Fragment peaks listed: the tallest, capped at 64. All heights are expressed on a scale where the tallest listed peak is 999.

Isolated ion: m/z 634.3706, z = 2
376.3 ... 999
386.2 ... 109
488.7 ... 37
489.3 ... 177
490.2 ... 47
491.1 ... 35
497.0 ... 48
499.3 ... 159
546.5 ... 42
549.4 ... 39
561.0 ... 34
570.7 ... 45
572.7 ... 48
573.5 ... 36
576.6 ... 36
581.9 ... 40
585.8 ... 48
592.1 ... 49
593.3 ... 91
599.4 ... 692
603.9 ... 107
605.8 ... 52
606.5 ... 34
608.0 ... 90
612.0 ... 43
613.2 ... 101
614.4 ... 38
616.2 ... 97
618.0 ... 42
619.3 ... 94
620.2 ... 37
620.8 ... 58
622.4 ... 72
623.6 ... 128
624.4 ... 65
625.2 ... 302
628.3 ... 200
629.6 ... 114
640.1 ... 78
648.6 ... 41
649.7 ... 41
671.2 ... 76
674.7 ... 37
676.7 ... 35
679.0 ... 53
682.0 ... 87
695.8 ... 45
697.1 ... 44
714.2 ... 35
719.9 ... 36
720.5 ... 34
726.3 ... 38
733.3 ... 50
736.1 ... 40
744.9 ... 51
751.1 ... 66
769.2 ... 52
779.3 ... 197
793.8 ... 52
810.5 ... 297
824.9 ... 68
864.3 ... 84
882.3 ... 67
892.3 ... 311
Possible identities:
1. (+229.16)-GVIEC(+47.98)LK(+229.16) - good, 90%
Mods: a TMT 6/10/11-plex tag on the N-terminus, trioxidation on C5 and a TMT 6/10/11-plex tag on K7; Monoisotopic mass: 1266.7259 Da; Precursor mass error: +0.6 ppm; Organism: Mus musculus; Stretches of unproven order: G1-V2
Fragment annotation: y1 = 376.3, y2 = 489.3, b2 = 386.2, b3 = 499.3, b4 = 628.3, b5 = 779.3, b6 = 892.3, prec-H2O^2 = 625.2, y2 isotope = 490.2

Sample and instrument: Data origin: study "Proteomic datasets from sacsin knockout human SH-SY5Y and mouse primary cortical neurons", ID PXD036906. Organism: Mus musculus. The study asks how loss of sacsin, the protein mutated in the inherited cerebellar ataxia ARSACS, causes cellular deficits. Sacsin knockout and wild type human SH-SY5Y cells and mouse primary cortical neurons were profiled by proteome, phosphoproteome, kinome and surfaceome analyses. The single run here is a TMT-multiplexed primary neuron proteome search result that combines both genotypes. Proteolytic enzyme: trypsin. Tandem mass spectra were obtained by CID. Fragments were measured at unit resolution, so match them within 0.5 m/z.